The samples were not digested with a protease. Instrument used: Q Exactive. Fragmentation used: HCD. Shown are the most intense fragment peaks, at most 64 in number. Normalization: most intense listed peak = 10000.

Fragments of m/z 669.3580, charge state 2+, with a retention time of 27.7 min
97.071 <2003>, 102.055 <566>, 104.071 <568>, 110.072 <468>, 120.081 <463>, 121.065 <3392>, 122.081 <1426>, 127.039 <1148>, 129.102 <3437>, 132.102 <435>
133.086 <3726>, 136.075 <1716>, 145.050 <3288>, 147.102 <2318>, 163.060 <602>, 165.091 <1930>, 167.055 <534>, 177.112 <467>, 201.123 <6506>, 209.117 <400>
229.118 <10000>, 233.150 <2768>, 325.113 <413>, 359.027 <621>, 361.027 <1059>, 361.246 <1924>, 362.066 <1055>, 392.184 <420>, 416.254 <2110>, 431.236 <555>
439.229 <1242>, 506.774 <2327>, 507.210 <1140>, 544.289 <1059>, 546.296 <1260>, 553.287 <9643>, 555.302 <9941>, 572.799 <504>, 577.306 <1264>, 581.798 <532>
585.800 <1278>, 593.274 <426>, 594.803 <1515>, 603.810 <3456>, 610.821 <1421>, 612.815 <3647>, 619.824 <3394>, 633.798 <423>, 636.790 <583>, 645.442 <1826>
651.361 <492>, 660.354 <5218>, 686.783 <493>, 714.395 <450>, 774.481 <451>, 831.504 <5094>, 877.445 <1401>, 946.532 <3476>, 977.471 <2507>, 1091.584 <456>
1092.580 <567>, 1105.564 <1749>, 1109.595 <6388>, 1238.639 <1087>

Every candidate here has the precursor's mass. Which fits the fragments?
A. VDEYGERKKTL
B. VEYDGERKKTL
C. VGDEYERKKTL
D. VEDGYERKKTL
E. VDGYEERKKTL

It is B, VEYDGERKKTL. Matched b and y ions by option: 14 for A, 19 for B, 11 for C, 14 for D and 11 for E.

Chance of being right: 99%
Ion assignments: [(229.118, "b2"), (555.302, "y9++"), (553.287, "b9++"), (201.123, "a2"), (1109.595, "y9"), (660.354, "p-H2O++"), (831.504, "y7"), (946.532, "y8"), (603.810, "b10++"), (619.824, "y10++"), (233.150, "y2"), (977.471, "b8"), (416.254, "y7++"), (361.246, "y3"), (645.442, "y5"), (1105.564, "b9"), (136.075, "Imm-Y"), (594.803, "b10-H2O++"), (610.821, "y10-H2O++"), (546.296, "y9-H2O++"), (507.210, "b4"), (1238.639, "y10"), (1092.580, "y9-H2O isotope"), (102.055, "Imm-E"), (1091.584, "y9-H2O"), (774.481, "y6"), (132.102, "y1"), (392.184, "b3")]